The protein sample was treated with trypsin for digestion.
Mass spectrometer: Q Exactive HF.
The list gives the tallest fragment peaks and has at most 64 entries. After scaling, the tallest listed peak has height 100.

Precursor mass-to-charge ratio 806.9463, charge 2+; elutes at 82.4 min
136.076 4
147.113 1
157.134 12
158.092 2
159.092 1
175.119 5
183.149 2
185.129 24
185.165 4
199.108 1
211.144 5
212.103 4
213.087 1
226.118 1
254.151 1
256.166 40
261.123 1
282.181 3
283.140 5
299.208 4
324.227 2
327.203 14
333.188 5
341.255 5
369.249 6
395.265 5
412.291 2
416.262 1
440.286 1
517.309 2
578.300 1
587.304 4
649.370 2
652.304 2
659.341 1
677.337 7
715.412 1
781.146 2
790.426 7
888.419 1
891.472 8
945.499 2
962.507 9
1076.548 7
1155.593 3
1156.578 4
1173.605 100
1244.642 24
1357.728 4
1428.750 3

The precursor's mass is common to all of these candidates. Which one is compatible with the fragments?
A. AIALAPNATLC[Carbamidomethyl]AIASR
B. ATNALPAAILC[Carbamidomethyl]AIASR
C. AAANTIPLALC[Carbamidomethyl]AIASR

A, that is, AIALAPNATLC[Carbamidomethyl]AIASR. The counts of b and y ions that match are 16 for A, 5 for B and 5 for C.

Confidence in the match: 0.99
Peak assignments:
175.119 y1+
333.188 y3+
517.309 y5+
677.337 y6+
790.426 y7+
891.472 y8+
962.507 y9+
1076.548 y10+
1173.605 y11+
587.304 y11++
1244.642 y12+
1357.728 y13+
185.129 b2+
256.166 b3+
369.249 b4+
440.286 b5+
158.092 y1-NH3+
1155.593 y11-H2O+
1156.578 y11-NH3+
578.300 y11-H2O++
157.134 a2+
341.255 a4+
412.291 a5+
212.103 int. PN
282.181 int. LAP
283.140 int. APN